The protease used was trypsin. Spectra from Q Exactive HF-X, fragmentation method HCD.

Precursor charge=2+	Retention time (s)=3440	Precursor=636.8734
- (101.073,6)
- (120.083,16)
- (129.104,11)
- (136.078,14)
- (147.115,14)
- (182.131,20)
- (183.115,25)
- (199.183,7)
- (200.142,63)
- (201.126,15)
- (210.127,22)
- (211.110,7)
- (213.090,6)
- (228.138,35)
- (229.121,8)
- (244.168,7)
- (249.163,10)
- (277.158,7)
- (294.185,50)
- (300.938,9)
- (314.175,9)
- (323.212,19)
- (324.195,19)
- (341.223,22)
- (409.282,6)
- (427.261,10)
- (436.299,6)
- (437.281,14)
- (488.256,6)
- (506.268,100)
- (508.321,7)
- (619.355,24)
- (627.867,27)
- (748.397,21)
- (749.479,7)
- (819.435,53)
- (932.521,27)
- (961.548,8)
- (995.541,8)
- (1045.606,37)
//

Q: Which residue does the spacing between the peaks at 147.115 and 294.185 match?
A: The spacing of 147.070 matches phenylalanine (F), whose residue mass is 147.068.

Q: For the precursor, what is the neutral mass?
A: It comes to 1271.732 Da, via (m/z − 1.00728) × 2.

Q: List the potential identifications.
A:
1. QVLLAEIPDFK	very strong, 99%

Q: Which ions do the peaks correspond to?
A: a1 at 101.073 | immonium F at 120.083 | y1-H2O at 129.104 | y1 at 147.115 | a2 at 200.142 | b2-H2O at 210.127 | b2-NH3 at 211.110 | int(PD) at 213.090 | b2 at 228.138 | y2-NH3 at 277.158 | y2 at 294.185 | int(LAE) at 314.175 | b3-H2O at 323.212 | b3-NH3 at 324.195 | b3 at 341.223 | int(LLAE) at 427.261 | b4-H2O at 436.299 | b4-NH3 at 437.281 | y4-H2O at 488.256 | y4 at 506.268 | b5-NH3 at 508.321 | y5 at 619.355 | parent-H2O²⁺ at 627.867 | y6 at 748.397 | y7 at 819.435 | y8 at 932.521 | b9-H2O at 961.548 | y9 at 1045.606